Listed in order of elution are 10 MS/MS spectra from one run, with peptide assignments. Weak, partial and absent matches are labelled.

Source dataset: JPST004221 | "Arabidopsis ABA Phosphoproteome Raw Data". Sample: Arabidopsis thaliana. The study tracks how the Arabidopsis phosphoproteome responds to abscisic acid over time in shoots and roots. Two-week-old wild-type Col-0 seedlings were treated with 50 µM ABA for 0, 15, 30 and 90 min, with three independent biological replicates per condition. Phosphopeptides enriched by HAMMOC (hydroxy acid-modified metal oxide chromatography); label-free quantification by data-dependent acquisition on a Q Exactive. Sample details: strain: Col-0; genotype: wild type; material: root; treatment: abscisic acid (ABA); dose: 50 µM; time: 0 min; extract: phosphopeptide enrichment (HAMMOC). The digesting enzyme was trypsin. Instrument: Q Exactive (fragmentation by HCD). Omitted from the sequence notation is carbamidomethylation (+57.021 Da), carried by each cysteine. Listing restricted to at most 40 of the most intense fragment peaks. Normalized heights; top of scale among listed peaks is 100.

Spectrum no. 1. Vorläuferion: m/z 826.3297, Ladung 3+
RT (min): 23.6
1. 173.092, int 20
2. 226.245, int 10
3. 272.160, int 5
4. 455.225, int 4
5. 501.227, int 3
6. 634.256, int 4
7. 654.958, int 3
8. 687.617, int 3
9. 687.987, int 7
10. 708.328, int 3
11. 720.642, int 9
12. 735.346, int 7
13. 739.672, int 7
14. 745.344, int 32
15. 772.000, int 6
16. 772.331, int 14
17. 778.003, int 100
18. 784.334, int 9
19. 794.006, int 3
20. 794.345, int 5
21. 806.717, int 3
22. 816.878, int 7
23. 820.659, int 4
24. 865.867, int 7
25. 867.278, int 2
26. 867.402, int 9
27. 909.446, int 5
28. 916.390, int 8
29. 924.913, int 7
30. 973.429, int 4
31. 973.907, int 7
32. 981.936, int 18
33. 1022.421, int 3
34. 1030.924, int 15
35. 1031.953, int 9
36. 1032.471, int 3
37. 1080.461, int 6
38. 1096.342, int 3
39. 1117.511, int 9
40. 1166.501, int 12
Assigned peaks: y8(2+) 455.225; y6-17 708.328; parent-17(3+) 820.659; b8 867.278; y8 909.446; b11 1096.342
Shortlist:
  (-17.03)-QDHSDDADGGDEQSQPSS(+79.97)PSVKK: 35%
  (-17.03)-QDHSDDADGGDEQSQPSSPS(+79.97)VKK: 15%
  (-17.03)-QDHSDDADGGDEQSQPS(+79.97)SPSVKK: 10%
  none of these: 40%
Positional isomers that this scan does not fully resolve.

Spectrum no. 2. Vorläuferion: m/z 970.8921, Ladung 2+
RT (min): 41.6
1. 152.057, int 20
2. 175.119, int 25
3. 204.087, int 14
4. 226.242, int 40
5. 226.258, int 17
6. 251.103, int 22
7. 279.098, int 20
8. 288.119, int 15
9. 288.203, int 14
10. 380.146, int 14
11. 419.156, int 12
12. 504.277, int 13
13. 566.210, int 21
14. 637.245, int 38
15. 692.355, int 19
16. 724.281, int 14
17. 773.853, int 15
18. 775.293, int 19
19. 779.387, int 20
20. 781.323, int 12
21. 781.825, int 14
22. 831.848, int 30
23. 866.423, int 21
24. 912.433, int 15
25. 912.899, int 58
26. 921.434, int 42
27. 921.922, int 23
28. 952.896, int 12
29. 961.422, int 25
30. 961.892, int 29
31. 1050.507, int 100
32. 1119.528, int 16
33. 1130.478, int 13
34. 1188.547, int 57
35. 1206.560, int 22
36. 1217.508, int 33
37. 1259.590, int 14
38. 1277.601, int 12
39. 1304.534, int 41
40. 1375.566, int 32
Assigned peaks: y1 175.119; a2 251.103; b2 279.098; int(TGE) 288.119; y2 288.203; b3 380.146; b4-18 419.156; y4 504.277; b5 566.210; b6 637.245; y6 692.355; b7 724.281; y7 779.387; y15(2+) 781.323; y15(2+) iso1 781.825; y16(2+) 831.848; y8 866.423; parent-18(2+) 961.892; y10 1050.507; y11-98 1119.528; y12-98 1206.560; y11 1217.508; y13-98 1277.601; y12 1304.534; y13 1375.566
Shortlist:
  DYTGEASS(+79.97)PSSSSTSEIR: 98%
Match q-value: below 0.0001

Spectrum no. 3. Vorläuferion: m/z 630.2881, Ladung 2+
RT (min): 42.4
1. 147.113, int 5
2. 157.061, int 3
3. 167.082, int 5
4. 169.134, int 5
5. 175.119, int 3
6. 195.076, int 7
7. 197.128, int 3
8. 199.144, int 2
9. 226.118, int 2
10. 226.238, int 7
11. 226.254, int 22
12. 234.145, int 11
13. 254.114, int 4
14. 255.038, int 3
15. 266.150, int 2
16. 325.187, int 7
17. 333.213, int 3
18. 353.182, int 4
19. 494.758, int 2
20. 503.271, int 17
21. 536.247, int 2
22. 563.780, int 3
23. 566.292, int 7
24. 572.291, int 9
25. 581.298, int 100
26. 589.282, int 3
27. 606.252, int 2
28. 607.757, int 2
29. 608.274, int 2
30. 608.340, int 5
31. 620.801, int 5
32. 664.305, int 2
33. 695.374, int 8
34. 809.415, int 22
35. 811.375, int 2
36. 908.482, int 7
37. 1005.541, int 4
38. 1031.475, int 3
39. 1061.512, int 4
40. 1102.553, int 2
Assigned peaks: y1 147.113; b2-98 157.061; int(PV-28) 169.134; int(PV) 197.128; y2 234.145; b3-98 254.114; b2 255.038; y3 333.213; b4-98 353.182; y10-17(2+) 494.758; y10(2+) 503.271; parent-98(2+) 581.298; y6 608.340; y7 695.374; y8 809.415; y9 908.482; y10 1005.541
Shortlist:
  SS(+79.97)PVNSGAFVSK: 70%
  S(+79.97)SPVNSGAFVSK: 25%
Positional isomers that this scan does not fully resolve.

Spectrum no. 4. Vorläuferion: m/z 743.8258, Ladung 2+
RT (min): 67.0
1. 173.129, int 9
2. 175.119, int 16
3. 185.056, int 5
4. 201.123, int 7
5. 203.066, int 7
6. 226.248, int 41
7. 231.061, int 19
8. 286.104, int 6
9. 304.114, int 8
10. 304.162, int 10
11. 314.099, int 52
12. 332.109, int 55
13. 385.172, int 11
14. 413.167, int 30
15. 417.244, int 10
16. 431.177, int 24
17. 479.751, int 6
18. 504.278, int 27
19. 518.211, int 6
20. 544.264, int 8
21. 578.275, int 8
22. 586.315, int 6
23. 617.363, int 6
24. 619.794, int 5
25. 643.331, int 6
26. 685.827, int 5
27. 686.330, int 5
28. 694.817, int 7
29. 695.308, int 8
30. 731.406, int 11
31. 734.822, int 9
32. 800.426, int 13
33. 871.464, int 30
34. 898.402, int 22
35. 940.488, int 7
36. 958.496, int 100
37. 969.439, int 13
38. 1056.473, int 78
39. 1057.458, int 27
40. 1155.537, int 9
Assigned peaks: int(TV-28) 173.129; y1 175.119; int(TV) 201.123; a2 203.066; b2 231.061; a3 304.114; y2 304.162; b3-18 314.099; b3 332.109; b4-18 413.167; y3 417.244; b4 431.177; y9-98(2+) 479.751; y4 504.278; b5 518.211; y10(2+) 578.275; y5 617.363; y11-18(2+) 619.794; y6 731.406; parent-18(2+) 734.822; y7-98 800.426; y8-98 871.464; y7 898.402; y9-98 958.496; y8 969.439; y9 1056.473; y10 1155.537
Shortlist:
  DDTVSAS(+79.97)NLSLER: 99%
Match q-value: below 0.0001

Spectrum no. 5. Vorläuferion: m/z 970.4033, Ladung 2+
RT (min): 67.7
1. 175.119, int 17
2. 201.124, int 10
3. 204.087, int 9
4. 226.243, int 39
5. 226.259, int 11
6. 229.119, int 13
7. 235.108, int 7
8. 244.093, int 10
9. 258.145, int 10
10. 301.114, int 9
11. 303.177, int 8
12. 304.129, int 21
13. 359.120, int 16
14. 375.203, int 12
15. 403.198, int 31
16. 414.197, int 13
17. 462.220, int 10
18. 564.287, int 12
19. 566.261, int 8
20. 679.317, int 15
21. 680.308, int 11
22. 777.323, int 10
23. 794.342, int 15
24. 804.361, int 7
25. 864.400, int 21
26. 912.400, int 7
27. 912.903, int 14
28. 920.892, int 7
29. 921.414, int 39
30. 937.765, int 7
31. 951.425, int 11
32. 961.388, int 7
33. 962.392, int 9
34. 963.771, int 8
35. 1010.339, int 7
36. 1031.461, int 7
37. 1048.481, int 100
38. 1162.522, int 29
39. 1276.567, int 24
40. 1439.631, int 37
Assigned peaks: y1 175.119; b2 235.108; int(QD) 244.093; int(GQD) 301.114; y2 303.177; b3-98 304.129; b4-98 403.198; y4 564.287; b5-98 566.261; y5 679.317; b6-98 680.308; b7-98 794.342; y14-98(2+) 804.361; y7 864.400; parent-98(2+) 921.414; y8 951.425; y9-17 1031.461; y9 1048.481; y10 1162.522; y11 1276.567; y12 1439.631
Shortlist:
  SFS(+79.97)VYNNPSGQDNFQR: 95%
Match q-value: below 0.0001

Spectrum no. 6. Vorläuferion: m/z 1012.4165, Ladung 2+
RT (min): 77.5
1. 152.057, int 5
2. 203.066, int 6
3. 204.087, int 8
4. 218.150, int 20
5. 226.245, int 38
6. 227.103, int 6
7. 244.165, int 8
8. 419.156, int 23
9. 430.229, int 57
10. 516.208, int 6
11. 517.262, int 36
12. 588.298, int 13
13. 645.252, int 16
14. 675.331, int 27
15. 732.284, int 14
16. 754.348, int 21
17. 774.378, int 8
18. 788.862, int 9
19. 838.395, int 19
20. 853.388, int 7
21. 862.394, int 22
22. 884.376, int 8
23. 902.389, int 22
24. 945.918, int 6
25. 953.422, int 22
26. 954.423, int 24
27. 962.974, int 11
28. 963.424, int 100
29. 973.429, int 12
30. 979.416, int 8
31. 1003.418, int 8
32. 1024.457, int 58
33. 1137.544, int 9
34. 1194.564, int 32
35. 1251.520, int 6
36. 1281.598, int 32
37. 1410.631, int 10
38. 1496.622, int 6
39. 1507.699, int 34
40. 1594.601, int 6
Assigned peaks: b2 203.066; y2 218.150; int(PE) 227.103; b4-98 419.156; y4 430.229; b5-98 516.208; y5 517.262; y6 588.298; b6-98 645.252; y7 675.331; b7-98 732.284; y15(2+) 754.348; y16-98(2+) 788.862; y8 838.395; y17-98(2+) 862.394; b9-98 902.389; y9 953.422; y9 iso1 954.423; parent-98(2+) 963.424; b10-98 973.429; y10 1024.457; y11 1137.544; y12 1194.564; b12-98 1251.520; y13 1281.598; y14 1410.631; b15-98 1496.622; y15 1507.699; b15 1594.601
Shortlist:
  SDFS(+79.97)PESGIADYSASPDAK: 99%
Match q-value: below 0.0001

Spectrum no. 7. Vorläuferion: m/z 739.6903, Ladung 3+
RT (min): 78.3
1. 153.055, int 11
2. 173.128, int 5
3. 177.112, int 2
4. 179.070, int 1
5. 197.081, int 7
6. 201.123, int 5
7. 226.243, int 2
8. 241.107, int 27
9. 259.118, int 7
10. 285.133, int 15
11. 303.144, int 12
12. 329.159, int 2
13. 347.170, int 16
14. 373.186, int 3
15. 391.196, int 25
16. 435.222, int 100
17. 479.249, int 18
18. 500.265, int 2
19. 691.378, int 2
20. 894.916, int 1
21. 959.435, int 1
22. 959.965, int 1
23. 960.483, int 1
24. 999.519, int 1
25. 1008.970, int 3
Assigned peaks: a2 173.128; b2 201.123; y15(2+) 894.916; y16(2+) 959.435; y17-98(2+) 959.965; y17(2+) 1008.970
Shortlist:
  TVVEGQQSS(+79.97)PILMESFEKK: 30%
  TVVEGQQSSPILMES(+79.97)FEKK: 20%
  TVVEGQQS(+79.97)SPILMESFEKK: 10%
  none of these: 40%
Positional isomers that this scan does not fully resolve.

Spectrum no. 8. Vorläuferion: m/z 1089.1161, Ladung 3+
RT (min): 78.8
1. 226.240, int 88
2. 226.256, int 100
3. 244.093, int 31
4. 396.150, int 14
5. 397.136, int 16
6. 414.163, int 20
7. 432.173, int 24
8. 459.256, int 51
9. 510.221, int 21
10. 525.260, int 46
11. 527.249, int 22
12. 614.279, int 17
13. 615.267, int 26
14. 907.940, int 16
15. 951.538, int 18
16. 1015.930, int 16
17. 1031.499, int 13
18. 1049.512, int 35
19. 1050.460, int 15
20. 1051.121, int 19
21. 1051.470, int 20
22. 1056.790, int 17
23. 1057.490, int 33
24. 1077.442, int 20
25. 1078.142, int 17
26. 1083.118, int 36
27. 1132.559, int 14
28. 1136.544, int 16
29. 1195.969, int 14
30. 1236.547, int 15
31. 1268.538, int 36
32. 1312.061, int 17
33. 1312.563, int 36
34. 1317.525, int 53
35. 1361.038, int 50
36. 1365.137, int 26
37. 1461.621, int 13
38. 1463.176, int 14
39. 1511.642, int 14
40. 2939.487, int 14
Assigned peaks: b2 244.093; b4-18 414.163; b4 432.173; y4 459.256; y9(2+) 525.260; b5-18 527.249; b6-18 614.279; b6-17 615.267; y9-98 951.538; y9-18 1031.499; y9 1049.512; parent-18(3+) 1083.118; y10-98 1132.559; y23-98(2+) 1268.538; y24-98(2+) 1312.061; y24-98(2+) iso1 1312.563; y23(2+) 1317.525; y24(2+) 1361.038
Shortlist:
  QDTSISPFGYDSEDTM(+15.99)STGT(+79.97)PGVRT(+79.97)PTNK: 45%
  QDTSISPFGYDSEDTM(+15.99)S(+79.97)TGTPGVRT(+79.97)PTNK: 15%
  QDTSISPFGYDS(+79.97)EDTM(+15.99)STGTPGVRT(+79.97)PTNK: 15%
  QDTSISPFGYDSEDTM(+15.99)ST(+79.97)GTPGVRT(+79.97)PTNK: 5%
  none of these: 20%
Positional isomers that this scan does not fully resolve.

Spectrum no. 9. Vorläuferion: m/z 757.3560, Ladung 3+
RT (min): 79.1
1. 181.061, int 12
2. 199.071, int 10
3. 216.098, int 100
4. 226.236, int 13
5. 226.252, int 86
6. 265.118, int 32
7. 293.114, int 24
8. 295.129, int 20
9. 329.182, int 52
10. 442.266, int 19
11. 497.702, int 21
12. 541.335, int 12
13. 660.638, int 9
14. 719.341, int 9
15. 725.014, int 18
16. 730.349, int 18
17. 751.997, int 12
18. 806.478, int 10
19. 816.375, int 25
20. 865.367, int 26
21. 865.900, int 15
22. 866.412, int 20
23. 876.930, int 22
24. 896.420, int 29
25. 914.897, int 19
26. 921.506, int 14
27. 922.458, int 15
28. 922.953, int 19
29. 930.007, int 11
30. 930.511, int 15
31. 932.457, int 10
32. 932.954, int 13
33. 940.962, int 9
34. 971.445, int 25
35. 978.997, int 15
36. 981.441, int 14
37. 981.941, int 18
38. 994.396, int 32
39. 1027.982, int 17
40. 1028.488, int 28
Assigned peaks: b2-17 199.071; b2 216.098; b3 329.182; b4 442.266; y9(2+) 497.702; b5 541.335; y7 730.349; y15-98(2+) 816.375; y15(2+) 865.367; y9-98 896.420; y16(2+) 914.897; y17-98(2+) 922.458; y17-98(2+) iso1 922.953; b8-18 932.457; y17(2+) 971.445; y18-98(2+) 978.997; y9 994.396; y18(2+) 1027.982; y18(2+) iso1 1028.488
Shortlist:
  SQLLVLES(+79.97)PTKPS(+79.97)PGRGEQS: 75%
  SQLLVLES(+79.97)PTKPSPGRGEQS(+79.97): 5%
  none of these: 20%
Positional isomers that this scan does not fully resolve.

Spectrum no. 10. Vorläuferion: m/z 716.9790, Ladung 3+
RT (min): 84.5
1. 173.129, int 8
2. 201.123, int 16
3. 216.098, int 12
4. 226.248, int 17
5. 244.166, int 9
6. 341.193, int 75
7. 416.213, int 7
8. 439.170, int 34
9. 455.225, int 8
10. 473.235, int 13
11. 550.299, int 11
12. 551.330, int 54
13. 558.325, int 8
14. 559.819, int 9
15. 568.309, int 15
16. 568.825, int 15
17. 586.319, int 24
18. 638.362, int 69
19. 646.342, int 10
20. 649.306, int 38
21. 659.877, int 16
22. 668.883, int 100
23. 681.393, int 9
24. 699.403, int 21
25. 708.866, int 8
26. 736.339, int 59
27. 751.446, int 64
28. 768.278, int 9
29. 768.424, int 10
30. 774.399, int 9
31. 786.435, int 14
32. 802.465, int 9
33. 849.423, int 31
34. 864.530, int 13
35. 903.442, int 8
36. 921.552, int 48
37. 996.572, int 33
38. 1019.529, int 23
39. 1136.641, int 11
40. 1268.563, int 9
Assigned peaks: y2 244.166; y6 646.342; b6 768.278; y7 774.399; y8 903.442; y11 1268.563
Shortlist:
  CVS(+79.97)LNNLSDYEQTAETPK: 80%
  CVSLNNLSDY(+79.97)EQTAETPK: 5%
  none of these: 15%
Positional isomers that this scan does not fully resolve.